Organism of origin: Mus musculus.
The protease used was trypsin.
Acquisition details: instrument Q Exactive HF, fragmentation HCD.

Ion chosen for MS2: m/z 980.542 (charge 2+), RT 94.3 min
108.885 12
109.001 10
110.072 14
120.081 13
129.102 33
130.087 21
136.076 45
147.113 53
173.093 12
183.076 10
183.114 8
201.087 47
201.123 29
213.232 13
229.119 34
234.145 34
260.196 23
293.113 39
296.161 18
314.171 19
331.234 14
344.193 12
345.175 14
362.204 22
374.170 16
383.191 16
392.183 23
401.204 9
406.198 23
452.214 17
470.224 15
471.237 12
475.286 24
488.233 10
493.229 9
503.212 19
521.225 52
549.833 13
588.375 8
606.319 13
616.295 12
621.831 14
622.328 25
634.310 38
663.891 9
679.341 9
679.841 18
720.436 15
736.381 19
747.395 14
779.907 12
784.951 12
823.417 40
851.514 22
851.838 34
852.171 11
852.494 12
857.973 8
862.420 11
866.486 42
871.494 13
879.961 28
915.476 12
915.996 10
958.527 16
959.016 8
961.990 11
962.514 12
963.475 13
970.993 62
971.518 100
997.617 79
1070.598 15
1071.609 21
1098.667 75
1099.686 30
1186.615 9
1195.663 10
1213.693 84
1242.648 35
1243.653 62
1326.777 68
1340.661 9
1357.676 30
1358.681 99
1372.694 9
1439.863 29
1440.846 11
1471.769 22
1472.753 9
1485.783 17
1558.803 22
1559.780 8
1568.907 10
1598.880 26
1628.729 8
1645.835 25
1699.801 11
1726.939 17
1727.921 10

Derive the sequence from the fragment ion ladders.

The neutral mass of the precursor (m/z 980.542, 2+) is 1959.069 Da.

For the y series, read from the C-terminus and start from water plus a proton (19.018):
y1 147.113: +128.095 = K
y2 234.145: +87.032 = S
y3 362.204: +128.059 = Q
y4 475.286: +113.082 = L/I
y5 588.375: +113.089 = L/I
y? 997.617: +409.242 = a stretch that the mass alone does not identify
y? 1098.667: +101.050 = T
y? 1213.693: +115.026 = D
y? 1326.777: +113.084 = L/I
y? 1439.863: +113.086 = L/I
y? 1568.907: +129.044 = E
Gap between the last y ion and the whole peptide (MH+): 391.17 = a stretch that the mass alone does not identify

b series, read from the N-terminus, starting from a proton (1.007):
b2 229.119: +228.112 = a gap that fits D + L/I, or E + V, or M + P (order open)
b3 392.183: +163.064 = Y
b4 521.225: +129.042 = E
b5 634.310: +113.085 = L/I
b6 747.395: +113.085 = L/I
b7 862.420: +115.025 = D
b8 963.475: +101.055 = T
b? 1485.783: +522.308 = a stretch that the mass alone does not identify
b? 1598.880: +113.097 = L/I
b? 1726.939: +128.059 = Q
MH+ less water exceeds the last b ion by 215.13, corresponding to a gap that fits K + S (order open)

From these steps alone: [228.112 Da]YELLDT[409.242 Da]LLQSK. Leu and Ile weigh the same, so both are written L.

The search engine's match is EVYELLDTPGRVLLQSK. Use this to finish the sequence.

EV weighs 228.111, for the gap of 228.112.
PGRV weighs 409.244, for the gap of 409.242.
The whole peptide comes to 1959.068 Da, against 1959.069 measured.

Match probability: 99%
Peak identities:
| m/z | ion |
|---|---|
| 1213.693 | y11 |
| 997.617 | y9 |
| 1098.667 | y10 |
| 1326.777 | y12 |
| 147.113 | y1 |
| 521.225 | b4 |
| 136.076 | imm. Y |
| 866.486 | y15^2 |
| 293.113 | int(YE) |
| 634.310 | b5 |
| 229.119 | b2 |
| 234.145 | y2 |
| 129.102 | y1-H2O |
| 1439.863 | y13 |
| 201.123 | a2 |
| 1598.880 | b14 |
| 475.286 | y4 |
| 392.183 | b3 |
| 406.198 | int(YEL) |
| 362.204 | y3 |
| 130.087 | y1-NH3 |
| 503.212 | b4-H2O |
| 1726.939 | b15 |
| 1485.783 | b13 |
| 374.170 | b3-H2O |
| 720.436 | y13^2 |
| 345.175 | y3-NH3 |
| 747.395 | b6 |
| 963.475 | b8 |
| 549.833 | y10^2 |
| 606.319 | a5 |
| 344.193 | y3-H2O |
| 616.295 | b5-H2O |
| 784.951 | y14^2 |
| 862.420 | b7 |
| 1568.907 | y14 |
| 663.891 | y12^2 |
| 493.229 | a4 |
| 588.375 | y5 |
| 857.973 | y15-NH3^2 |